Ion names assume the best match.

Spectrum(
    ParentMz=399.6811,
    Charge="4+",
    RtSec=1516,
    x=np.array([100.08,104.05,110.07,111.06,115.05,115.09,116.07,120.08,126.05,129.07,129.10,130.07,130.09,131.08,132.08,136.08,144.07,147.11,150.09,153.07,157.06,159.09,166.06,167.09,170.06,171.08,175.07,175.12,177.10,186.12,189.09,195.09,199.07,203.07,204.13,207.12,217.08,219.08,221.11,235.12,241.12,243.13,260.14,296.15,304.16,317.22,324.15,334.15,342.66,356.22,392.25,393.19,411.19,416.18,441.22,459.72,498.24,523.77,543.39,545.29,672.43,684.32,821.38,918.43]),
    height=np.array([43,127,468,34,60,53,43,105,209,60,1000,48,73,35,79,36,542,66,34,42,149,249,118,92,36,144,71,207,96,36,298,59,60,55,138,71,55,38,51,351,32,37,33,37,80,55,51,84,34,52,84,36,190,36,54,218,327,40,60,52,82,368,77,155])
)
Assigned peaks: y1 +R 175.12; y2 +E 304.16; y3 +H 441.22; y3++ 221.11; y4 +G 498.24; y5 +W 684.32; y5++ 342.66; y6 +H 821.38; y6++ 411.19; y7 +P 918.43; y7++ 459.72; y8++ +K 523.77; y9+++ +M 393.19; b2 +DT 217.08; y5-NH3++ 334.15; b2-H2O 199.07; a2 189.09; internal GH-CO 167.09; internal SD-CO 175.07; internal GH 195.09; internal SD 203.07; internal PH-CO 207.12; internal PH 235.12; internal MK 260.14; internal HW-CO 296.15; internal HW 324.15; imm. M 104.05; imm. H 110.07; imm. W 159.09
Putative IDs:
1. DTSDMKPHWGHER	99%
Mods: none | Formula: C67H98N22O22S | Theoretical neutral mass: 1594.6947 Da | Mass error: +0.4 ppm | Explained intensity: 51% | Backbone bonds with an ion: 10 of 12 | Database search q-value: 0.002 | Protein match: Histidine-rich glycoprotein (Hrg, Q9ESB3) | Residues: 249-261 | Taxon: Mus musculus

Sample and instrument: Sample species: Mus musculus. Citrated plasma diluted, heparin affinity chromatography, 2 M NaCl eluate adsorbed on StrataClean beads, on-bead trypsin digestion, yeast enolase spike; nanoLC C18 2 h gradient, Q Exactive top10 data-dependent acquisition, Top3 label-free quantification. Experimental condition: strain: CD1; material: plasma; extract: heparin-bound fraction; health: normal pancreas. Protein cleavage by trypsin. MS instrument: Q Exactive.